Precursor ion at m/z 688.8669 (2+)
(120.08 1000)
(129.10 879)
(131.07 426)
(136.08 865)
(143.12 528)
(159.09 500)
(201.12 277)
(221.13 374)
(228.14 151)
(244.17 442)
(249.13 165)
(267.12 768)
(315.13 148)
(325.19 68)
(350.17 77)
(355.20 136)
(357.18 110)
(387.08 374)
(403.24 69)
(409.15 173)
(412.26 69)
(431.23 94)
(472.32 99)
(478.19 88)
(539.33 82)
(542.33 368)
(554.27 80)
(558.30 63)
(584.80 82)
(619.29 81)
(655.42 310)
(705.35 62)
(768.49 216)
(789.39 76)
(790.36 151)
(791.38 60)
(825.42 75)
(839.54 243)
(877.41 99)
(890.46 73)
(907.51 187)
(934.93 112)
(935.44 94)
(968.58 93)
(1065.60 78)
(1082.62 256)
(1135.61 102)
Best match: MYNEALLGLQPK
Chance of being right: 99%
Not ruled out: none
Chemical formula: C62H101N15O18S; Precursor mass error: +1.7 ppm; Share of listed intensity explained: 46%; Backbone bonds with an ion: 7 of 11; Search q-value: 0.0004; Source protein: Uncharacterized protein (PF3D7_1237900, Q8I544); Organism: Plasmodium falciparum; Precursor neutral mass: 1375.719 Da; Stretches of unproven order: M1-Y2, G8-Q10, P11-K12
Interpreted peaks:
244.17,y2
542.33,y5
655.42,y6
768.49,y7
839.54,y8
968.58,y9
1082.62,y10
409.15,b3
129.10,y1-18
355.20,y3-17
1065.60,y10-17
267.12,a2
315.13,internal NEA
412.26,internal LGLQ
136.08,immonium Y

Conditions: Sampled organism(s): Plasmodium falciparum 3D7. Recorded for this sample: strain: 3D7. Proteins were subjected to digestion with trypsin. Instrument: Q Exactive HF-X (fragmentation by HCD).